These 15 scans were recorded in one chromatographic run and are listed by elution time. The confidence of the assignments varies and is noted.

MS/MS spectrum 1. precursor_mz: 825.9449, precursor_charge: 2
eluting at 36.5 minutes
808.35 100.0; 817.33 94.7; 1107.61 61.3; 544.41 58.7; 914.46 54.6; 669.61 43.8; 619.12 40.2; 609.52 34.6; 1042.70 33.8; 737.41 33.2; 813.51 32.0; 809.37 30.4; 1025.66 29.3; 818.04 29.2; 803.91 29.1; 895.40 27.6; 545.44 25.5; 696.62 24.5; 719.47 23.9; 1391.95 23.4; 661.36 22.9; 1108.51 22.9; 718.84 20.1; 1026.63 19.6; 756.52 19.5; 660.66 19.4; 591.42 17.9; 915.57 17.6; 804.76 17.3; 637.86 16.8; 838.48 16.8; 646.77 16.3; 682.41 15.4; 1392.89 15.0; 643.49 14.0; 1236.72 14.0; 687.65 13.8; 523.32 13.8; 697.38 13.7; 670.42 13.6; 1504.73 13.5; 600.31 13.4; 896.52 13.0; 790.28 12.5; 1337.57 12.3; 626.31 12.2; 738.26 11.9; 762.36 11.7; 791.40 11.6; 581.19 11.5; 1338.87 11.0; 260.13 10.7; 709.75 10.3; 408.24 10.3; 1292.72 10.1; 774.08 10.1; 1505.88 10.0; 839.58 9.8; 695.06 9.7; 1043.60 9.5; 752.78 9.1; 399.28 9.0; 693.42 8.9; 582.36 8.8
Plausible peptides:
1) TLVTH(+57.02)QTGPDGQVIK | fairly high, 90%
Peak identities:
260.13	y2
544.41	y5
545.44	y5 13C
591.42	b5-H2O
609.52	b5
619.12	y11 2+
669.61	y12 2+
696.62	b13 2+
719.47	b6-H2O
737.41	b6
738.26	b6 13C
756.52	y7
813.51	y8
817.33	precursor-H2O 2+
838.48	b7
839.58	b7 13C
895.40	b8
896.52	b8 13C
914.46	y9
915.57	y9 13C
1025.66	y10-NH3
1026.63	y10-NH3 13C
1042.70	y10
1043.60	y10 13C
1107.61	b10
1108.51	b10 13C
1236.72	y11
1292.72	b12
1337.57	y12
1391.95	b13
1392.89	b13 13C
1504.73	b14
1505.88	b14 13C

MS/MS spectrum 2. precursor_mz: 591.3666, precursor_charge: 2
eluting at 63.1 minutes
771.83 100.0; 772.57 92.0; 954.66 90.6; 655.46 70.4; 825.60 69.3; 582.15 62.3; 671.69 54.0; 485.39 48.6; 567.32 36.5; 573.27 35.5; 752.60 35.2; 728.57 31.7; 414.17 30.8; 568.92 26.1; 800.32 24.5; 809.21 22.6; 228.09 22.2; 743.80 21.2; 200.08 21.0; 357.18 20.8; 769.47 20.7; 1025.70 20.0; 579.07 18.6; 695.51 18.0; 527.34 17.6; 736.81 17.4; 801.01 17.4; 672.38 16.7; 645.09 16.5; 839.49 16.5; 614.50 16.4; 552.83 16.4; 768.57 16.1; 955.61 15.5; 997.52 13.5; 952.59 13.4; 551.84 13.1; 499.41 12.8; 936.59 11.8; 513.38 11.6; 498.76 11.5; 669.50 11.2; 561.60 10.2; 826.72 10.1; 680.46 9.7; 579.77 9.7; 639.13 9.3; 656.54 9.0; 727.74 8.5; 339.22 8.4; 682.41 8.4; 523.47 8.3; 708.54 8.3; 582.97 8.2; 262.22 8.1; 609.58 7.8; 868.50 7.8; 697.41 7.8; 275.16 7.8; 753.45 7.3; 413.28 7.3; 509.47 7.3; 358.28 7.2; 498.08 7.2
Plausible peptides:
1) (+57.02)-VAEGLGLPIKK | medium, 65%
Peak identities:
200.08	a2
228.09	b2
275.16	y2
339.22	b3-H2O
357.18	b3
358.28	b3 13C
413.28	y8 2+
414.17	b4
485.39	y4
513.38	y10 2+
527.34	b5
582.15	precursor-H2O 2+
655.46	y6
656.54	y6 13C
697.41	b7
768.57	y7
825.60	y8
826.72	y8 13C
936.59	y9-H2O
954.66	y9
955.61	y9 13C
1025.70	y10

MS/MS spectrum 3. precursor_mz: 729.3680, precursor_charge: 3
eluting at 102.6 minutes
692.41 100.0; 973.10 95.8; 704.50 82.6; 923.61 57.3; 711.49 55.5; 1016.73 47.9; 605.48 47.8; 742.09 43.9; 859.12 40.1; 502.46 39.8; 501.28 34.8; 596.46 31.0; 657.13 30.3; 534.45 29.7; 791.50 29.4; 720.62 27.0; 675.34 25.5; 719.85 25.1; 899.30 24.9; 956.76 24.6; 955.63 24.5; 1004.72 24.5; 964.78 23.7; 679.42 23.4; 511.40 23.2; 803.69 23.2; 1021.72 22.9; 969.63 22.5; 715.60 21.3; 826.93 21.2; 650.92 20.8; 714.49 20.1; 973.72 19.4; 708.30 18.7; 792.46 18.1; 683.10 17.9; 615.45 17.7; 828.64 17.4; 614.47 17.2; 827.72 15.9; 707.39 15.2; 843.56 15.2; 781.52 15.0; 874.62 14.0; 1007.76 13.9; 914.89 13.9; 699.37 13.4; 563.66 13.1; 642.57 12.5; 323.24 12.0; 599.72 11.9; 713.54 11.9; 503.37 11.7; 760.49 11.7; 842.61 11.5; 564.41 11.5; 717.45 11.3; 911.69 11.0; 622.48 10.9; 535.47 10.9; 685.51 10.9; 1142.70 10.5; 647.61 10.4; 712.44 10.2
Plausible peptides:
1) (+57.02)-PSVESFELDHNAVVAPYVR | low, 60%
Peak identities:
323.24	b3-H2O
534.45	y4
535.47	y4 13C
563.66	y10 2+
605.48	y5
657.13	b11 2+
692.41	b12 2+
704.50	y6 or b6
742.09	y13 2+ or b13 2+
791.50	b14 2+
803.69	y7
826.93	b15 2+
859.12	y15 2+
874.62	y8
923.61	y16 2+
973.10	y17 2+
1016.73	y18 2+

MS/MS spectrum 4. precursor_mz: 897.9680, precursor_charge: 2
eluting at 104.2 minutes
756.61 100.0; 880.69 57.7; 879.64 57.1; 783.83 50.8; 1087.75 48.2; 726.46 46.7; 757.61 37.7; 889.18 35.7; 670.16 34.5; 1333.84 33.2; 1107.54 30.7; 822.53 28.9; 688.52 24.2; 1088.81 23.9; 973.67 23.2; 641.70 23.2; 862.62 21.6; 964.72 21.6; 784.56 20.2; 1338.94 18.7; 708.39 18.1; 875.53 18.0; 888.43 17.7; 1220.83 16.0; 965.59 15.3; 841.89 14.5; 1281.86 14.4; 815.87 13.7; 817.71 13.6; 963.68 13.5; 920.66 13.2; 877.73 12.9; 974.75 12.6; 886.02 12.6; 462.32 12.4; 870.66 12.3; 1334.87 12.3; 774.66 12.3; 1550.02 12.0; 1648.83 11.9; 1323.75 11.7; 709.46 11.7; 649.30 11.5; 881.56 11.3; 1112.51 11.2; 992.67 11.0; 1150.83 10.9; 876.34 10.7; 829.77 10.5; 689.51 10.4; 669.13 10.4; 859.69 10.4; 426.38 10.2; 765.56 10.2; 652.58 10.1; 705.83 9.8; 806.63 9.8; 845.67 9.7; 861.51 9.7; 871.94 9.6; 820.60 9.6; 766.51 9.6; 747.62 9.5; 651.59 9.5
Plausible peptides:
1) LDDIGH(+57.02)NGLDLISEVK | medium, 75%
Peak identities:
462.32	y4
641.70	y11 2+
670.16	y12 2+
688.52	y6
689.51	y6 13C
708.39	b6
726.46	y13 2+
783.83	y14 2+
822.53	b7
841.89	y15 2+
861.51	b8-H2O
862.62	b8-NH3
879.64	b8
889.18	precursor-H2O 2+
973.67	y9
974.75	y9 13C
992.67	b9
1087.75	y10
1088.81	y10 13C
1107.54	b10
1220.83	b11
1281.86	y11
1333.84	b12
1334.87	b12 13C
1338.94	y12
1550.02	b14 or y14-NH3
1648.83	b15

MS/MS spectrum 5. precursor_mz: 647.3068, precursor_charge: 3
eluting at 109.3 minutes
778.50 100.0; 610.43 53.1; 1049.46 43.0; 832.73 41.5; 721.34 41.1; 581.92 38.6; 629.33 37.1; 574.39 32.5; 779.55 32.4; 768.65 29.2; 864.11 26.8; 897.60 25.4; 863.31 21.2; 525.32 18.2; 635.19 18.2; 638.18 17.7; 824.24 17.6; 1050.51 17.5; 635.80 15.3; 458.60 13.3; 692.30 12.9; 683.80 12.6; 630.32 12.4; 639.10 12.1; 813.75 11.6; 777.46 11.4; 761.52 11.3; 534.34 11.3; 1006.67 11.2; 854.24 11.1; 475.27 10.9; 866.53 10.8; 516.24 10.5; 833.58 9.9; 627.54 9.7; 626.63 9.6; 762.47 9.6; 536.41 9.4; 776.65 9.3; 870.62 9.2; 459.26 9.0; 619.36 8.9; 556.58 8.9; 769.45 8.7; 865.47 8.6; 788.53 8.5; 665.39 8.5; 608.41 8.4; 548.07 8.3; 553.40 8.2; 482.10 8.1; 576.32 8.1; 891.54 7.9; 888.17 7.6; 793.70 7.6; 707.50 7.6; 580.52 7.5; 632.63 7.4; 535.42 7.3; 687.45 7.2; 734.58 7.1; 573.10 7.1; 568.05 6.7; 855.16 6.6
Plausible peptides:
1) (+57.02)-FADNAADTADIGFDAQLK | medium, 65%
Peak identities:
459.26	y4
525.32	b10 2+
574.39	y5
576.32	b5
581.92	b11 2+
610.43	b12 2+
629.33	b6-H2O
630.32	b6-H2O 13C
683.80	b13 2+
721.34	y6
778.50	y7
779.55	y7 13C
832.73	y16 2+
863.31	b8
891.54	y8
897.60	b17 2+
1006.67	y9
1049.46	b10
1050.51	b10 13C

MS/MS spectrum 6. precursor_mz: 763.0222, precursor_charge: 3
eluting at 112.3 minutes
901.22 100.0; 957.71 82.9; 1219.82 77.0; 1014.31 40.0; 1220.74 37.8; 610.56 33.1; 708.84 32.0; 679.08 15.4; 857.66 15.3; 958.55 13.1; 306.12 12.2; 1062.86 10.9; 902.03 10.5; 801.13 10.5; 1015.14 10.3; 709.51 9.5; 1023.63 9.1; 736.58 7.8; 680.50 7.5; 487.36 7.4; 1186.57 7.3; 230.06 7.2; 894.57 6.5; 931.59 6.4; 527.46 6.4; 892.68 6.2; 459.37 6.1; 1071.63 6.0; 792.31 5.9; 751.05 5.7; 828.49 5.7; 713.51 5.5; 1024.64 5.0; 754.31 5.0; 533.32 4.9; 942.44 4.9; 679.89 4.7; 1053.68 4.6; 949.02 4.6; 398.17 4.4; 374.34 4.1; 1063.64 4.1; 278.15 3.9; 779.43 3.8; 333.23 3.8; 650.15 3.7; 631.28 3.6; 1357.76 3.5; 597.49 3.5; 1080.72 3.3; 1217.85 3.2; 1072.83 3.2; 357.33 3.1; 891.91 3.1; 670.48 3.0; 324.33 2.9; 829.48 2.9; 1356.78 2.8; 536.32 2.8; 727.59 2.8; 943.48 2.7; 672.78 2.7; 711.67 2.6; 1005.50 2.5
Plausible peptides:
1) YPIISIEDGLDENDWEGH(+57.02)K | medium, 65%
Peak identities:
324.33	y2-NH3
374.34	b3
398.17	y3
487.36	b4
527.46	y4
536.32	y8 2+
679.08	y11 2+
708.84	y18 3+
713.51	y5
736.58	y12 2+
801.13	y13 2+
828.49	y6
829.48	y6 13C
857.66	y14 2+
901.22	y15 2+
931.59	b8
942.44	y7
943.48	y7 13C
957.71	y16 2+
1014.31	y17 2+
1062.86	y18 2+
1071.63	y8
1186.57	y9
1356.78	y11

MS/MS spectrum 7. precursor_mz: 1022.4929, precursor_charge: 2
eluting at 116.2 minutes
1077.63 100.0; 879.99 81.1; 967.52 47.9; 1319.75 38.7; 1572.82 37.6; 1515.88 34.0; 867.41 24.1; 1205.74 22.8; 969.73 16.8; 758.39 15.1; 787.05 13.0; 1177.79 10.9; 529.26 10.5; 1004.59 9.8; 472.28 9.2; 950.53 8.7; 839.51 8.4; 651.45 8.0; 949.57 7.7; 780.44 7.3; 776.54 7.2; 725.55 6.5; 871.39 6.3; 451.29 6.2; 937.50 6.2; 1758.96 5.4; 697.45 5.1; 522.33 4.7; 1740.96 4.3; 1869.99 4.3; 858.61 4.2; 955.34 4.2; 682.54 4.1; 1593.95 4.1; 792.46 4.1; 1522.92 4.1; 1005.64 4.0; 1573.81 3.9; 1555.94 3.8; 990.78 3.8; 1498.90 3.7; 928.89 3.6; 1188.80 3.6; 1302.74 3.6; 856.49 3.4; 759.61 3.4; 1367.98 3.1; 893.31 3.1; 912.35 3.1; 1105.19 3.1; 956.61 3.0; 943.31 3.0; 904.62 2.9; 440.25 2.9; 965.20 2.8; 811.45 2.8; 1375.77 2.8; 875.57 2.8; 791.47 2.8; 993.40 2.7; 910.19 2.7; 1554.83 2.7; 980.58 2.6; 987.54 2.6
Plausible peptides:
1) (+57.02)-IDWGPVNQPISEEAFER | fairly high, 85%
Peak identities:
451.29	y3
472.28	b3
522.33	y4
529.26	b4
651.45	y5
697.45	a6
725.55	b6
758.39	y13 2+
780.44	y6
787.05	y14 2+
811.45	a7
839.51	b7
867.41	y7
879.99	y15 2+
937.50	y16 2+
949.57	b8-H2O
950.53	b8-NH3
967.52	b8
980.58	y8
1077.63	y9
1177.79	b10
1205.74	y10
1302.74	y11-NH3
1319.75	y11
1375.77	b12-H2O
1498.90	y13-NH3
1515.88	y13
1522.92	b13
1554.83	y14-H2O
1572.82	y14
1573.81	y14 13C
1593.95	b14
1758.96	y15
1869.99	b16

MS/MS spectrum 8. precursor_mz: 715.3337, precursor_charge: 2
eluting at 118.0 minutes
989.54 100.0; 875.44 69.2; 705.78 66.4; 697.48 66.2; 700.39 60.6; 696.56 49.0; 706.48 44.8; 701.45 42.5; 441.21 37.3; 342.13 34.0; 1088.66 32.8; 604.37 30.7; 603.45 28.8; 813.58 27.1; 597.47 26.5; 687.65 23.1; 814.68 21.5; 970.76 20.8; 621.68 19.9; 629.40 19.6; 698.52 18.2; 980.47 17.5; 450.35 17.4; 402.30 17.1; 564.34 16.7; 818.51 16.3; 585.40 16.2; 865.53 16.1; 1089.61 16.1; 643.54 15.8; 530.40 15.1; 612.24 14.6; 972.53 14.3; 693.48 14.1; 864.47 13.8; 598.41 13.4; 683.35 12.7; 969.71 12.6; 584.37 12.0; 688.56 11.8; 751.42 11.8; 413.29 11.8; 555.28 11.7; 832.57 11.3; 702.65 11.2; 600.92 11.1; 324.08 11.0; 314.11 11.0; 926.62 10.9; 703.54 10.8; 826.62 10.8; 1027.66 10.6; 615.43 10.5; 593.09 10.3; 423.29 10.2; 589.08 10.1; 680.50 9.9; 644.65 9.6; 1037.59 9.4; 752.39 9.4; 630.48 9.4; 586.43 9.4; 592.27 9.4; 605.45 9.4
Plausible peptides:
1) (+26.02)-EGEVNGVDYFFK | medium, 75%
Peak identities:
314.11	a3
324.08	b3-H2O
342.13	b3
413.29	a4
423.29	y3-H2O or b4-H2O
441.21	b4 or y3
555.28	b5
604.37	y4
605.45	y4 13C
612.24	b6
706.48	precursor-H2O 2+
818.51	y6
875.44	y7
972.53	y8-NH3 or b9-NH3
989.54	y8
1088.66	y9
1089.61	y9 13C

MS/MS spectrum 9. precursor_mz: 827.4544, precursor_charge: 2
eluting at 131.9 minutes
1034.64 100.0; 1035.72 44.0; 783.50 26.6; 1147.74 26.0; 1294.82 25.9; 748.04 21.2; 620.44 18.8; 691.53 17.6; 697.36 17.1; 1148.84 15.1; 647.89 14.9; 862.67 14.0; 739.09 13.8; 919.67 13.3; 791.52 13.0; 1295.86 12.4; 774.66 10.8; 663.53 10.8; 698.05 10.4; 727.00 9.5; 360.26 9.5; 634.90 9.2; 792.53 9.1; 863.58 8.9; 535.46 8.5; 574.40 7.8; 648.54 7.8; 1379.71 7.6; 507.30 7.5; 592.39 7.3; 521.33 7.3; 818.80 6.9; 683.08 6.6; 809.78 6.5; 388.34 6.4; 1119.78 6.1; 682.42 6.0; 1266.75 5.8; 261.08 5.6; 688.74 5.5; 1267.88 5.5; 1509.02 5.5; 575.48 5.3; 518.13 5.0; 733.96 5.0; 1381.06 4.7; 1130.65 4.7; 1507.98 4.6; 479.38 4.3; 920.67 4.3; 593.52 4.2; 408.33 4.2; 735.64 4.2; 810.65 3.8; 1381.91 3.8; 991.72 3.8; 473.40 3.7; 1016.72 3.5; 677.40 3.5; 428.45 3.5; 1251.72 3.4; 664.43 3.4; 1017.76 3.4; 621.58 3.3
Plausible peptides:
1) FLVFLN(+0.98)GAQQFIQK | fairly high, 95%
Peak identities:
360.26	b3
388.34	y3
479.38	a4
507.30	b4
535.46	y4
574.40	y10 2+
620.44	b5
621.58	b5 13C
647.89	y11 2+
663.53	y5
664.43	y5 13C
697.36	y12 2+
735.64	b6
774.66	b7-H2O or y6-NH3
791.52	y6
862.67	y7
863.58	b8
919.67	y8
920.67	y8 13C
991.72	b9
1016.72	y9-H2O
1034.64	y9
1035.72	y9 13C
1119.78	b10
1130.65	y10-NH3
1147.74	y10
1148.84	y10 13C
1266.75	b11
1267.88	b11 13C
1294.82	y11
1295.86	y11 13C
1379.71	b12
1507.98	b13
1509.02	b13 13C

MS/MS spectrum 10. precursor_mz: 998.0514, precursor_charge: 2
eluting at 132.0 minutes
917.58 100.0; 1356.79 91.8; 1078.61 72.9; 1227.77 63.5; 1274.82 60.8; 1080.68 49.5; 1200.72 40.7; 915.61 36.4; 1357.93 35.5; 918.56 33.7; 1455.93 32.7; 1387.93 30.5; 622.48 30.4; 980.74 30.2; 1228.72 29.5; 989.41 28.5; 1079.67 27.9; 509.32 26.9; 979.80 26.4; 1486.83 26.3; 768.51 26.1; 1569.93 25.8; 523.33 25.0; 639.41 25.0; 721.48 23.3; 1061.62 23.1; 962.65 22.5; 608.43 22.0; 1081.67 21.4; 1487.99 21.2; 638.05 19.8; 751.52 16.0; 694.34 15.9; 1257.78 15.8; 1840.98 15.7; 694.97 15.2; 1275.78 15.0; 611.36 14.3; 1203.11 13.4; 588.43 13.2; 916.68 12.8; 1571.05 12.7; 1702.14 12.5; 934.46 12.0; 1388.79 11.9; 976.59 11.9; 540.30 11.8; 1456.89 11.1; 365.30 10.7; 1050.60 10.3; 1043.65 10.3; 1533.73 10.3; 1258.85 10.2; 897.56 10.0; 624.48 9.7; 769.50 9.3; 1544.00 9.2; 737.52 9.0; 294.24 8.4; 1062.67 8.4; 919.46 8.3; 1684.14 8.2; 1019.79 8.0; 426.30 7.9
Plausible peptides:
1) (+26.02)-KGTLNVEFYPVLVGSAFK | fairly high, 85%
Peak identities:
294.24	y2
365.30	y3
426.30	b4
509.32	y5
523.33	b5-NH3
540.30	b5
588.43	b10 2+
608.43	y6
611.36	a6
622.48	b6-NH3
638.05	b11 2+
639.41	b6
721.48	y7
751.52	b7-NH3
768.51	b7
769.50	b7 13C
897.56	b8-H2O
915.61	b8
916.68	b8 13C
917.58	y9
918.56	y9 13C
989.41	precursor-H2O 2+
1050.60	a9
1061.62	b9-NH3
1078.61	b9
1079.67	b9 13C
1080.68	y10
1081.67	y10 13C
1227.77	y11
1228.72	y11 13C
1257.78	b11-NH3
1258.85	b11-NH3 13C
1274.82	b11
1275.78	b11 13C
1356.79	y12
1357.93	y12 13C
1387.93	b12
1388.79	b12 13C
1455.93	y13
1456.89	y13 13C
1486.83	b13
1487.99	b13 13C
1544.00	b14
1569.93	y14
1571.05	y14 13C
1702.14	b16
1840.98	y17

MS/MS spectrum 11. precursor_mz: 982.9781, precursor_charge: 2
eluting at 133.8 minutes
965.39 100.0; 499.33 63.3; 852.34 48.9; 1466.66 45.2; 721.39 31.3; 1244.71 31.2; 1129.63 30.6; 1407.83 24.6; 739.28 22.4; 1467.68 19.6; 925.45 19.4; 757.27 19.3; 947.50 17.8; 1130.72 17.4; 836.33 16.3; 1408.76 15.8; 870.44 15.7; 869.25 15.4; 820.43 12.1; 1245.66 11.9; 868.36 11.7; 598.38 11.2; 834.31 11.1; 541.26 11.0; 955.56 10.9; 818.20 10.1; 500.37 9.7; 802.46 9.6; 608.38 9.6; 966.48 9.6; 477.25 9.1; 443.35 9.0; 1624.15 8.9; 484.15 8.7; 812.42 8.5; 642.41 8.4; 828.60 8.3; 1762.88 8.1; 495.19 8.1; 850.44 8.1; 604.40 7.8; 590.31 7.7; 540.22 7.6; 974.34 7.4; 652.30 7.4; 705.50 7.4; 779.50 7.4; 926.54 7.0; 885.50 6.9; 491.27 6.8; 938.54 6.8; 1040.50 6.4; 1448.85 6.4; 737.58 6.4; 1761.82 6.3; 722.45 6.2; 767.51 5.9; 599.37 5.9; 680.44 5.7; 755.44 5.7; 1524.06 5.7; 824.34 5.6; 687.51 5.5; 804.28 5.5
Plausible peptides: unassigned

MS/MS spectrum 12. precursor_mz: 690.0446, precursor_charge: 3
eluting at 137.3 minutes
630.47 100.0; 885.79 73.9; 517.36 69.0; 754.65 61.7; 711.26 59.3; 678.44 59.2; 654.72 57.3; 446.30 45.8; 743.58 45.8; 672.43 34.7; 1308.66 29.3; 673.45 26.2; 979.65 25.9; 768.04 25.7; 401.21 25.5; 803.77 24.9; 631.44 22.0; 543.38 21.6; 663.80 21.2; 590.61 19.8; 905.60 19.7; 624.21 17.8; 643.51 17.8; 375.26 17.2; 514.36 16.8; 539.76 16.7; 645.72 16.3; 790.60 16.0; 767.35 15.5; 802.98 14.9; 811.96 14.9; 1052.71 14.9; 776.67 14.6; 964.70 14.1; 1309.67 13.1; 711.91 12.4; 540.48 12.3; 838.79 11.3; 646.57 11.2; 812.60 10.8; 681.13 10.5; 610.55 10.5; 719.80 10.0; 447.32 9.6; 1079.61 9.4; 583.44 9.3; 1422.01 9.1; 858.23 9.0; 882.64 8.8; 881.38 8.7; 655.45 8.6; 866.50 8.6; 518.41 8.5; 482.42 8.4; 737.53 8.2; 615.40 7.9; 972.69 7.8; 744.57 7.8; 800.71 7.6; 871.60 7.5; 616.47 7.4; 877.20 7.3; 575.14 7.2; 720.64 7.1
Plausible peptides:
1) (+57.02)-QIFDIHGLDTQIIAASIR | low, 50%
Peak identities:
375.26	y3
446.30	y4 or b3
517.36	y5
518.41	y5 13C
543.38	b4-H2O
630.47	y6
631.44	y6 13C
719.80	b12 2+
743.58	y7
744.57	y7 13C
754.65	y14 2+
776.67	b13 2+
802.98	b14-H2O 2+ or y15-H2O 2+
811.96	y15 2+ or b14 2+
871.60	y8
885.79	y16 2+
972.69	y9
1079.61	b9-NH3

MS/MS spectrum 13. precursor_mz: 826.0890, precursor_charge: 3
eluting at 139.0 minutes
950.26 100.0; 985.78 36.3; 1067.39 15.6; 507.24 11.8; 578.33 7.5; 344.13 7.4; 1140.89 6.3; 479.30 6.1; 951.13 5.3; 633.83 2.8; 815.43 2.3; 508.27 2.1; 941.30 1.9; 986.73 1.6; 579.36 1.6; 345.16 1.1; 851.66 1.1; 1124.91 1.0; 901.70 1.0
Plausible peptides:
1) (+26.02)-LGFYAPTAGQEASQIATHFALEK | low, 40%
Peak identities:
344.13	b3
479.30	a4
507.24	b4
508.27	b4 13C
578.33	b5
579.36	b5 13C
633.83	y18 3+
815.43	y15 2+
950.26	y18 2+
985.78	y19 2+
1067.39	y20 2+
1140.89	y21 2+

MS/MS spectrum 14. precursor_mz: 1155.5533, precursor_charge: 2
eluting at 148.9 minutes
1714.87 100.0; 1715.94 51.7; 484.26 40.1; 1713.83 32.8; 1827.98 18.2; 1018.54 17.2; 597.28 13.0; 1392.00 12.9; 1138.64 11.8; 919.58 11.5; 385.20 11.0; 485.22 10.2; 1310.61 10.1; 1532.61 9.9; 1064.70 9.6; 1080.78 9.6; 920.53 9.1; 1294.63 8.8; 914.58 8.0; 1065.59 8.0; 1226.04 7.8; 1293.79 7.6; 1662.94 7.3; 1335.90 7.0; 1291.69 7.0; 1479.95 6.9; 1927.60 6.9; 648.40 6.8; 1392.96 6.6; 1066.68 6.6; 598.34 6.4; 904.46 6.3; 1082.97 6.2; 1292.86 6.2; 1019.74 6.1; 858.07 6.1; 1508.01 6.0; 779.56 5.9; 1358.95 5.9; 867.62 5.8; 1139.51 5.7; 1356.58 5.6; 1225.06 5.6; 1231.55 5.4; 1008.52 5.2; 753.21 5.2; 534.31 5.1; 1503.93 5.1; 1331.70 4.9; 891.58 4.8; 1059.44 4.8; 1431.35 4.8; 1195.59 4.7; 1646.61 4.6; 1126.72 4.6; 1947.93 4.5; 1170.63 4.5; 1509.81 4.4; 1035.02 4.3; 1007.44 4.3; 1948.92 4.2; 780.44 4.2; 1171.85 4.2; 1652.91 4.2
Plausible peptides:
1) (+57.02)-VEVVIPEEYMGDIMGDITSR | medium, 75%
Peak identities:
385.20	b3
484.26	b4
485.22	b4 13C
597.28	b5
648.40	y6
779.56	y7
1007.44	y9
1064.70	y10
1065.59	y10 13C
1195.59	y11
1662.94	b14
1713.83	y15
1947.93	b17
1948.92	b17 13C

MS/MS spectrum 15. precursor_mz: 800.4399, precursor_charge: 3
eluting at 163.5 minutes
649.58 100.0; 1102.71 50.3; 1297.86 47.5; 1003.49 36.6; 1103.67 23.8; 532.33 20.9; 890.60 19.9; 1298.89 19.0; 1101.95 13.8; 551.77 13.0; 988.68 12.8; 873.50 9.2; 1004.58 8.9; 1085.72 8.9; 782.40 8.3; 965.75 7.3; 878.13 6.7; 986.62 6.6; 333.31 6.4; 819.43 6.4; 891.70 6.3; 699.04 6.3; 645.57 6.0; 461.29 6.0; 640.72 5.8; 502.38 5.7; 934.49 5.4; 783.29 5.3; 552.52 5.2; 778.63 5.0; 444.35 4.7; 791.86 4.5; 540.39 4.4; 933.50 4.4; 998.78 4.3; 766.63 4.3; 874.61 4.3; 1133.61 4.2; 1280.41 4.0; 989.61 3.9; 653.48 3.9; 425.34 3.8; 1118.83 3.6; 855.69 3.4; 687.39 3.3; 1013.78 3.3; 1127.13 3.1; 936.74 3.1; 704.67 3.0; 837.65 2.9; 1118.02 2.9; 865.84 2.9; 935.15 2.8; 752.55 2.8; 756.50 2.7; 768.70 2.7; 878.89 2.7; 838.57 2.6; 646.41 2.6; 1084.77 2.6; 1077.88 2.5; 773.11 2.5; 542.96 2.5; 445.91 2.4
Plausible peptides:
1) (+57.02)-FSIEGLDALVPVLDDIIAQSVK | medium, 65%
Peak identities:
333.31	y3
444.35	y4-NH3
461.29	y4
532.33	y5
551.77	y10 2+ or b10 2+
645.57	y6
646.41	y6 13C
649.58	y12 2+
699.04	y13 2+
704.67	b6
782.40	y15-H2O 2+ or y15-NH3 2+
819.43	b7
855.69	y8-H2O
873.50	y8
874.61	y8 13C
878.13	b16 2+
890.60	b8
891.70	b8 13C
988.68	y9
989.61	y9 13C
1003.49	b9
1004.58	b9 13C
1077.88	b20 2+
1085.72	b10-NH3
1101.95	y10
1102.71	b10
1103.67	b10 13C
1297.86	y12

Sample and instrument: Sample species: Bacillus subtilis subsp. subtilis str. 168. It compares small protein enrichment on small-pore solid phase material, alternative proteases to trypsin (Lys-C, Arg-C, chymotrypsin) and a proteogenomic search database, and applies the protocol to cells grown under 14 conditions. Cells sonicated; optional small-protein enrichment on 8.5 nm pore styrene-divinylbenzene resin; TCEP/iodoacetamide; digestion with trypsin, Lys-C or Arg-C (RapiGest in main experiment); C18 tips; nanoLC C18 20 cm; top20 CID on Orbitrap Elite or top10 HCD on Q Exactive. Sample details: strain: 168 trp+; material: cells; extract: trypsin digest; method: LTQ Orbitrap Elite, CID. Digestion of the proteins employed trypsin. The data were collected using CID fragmentation. Low-resolution MS/MS; allow 0.5 m/z on fragment masses.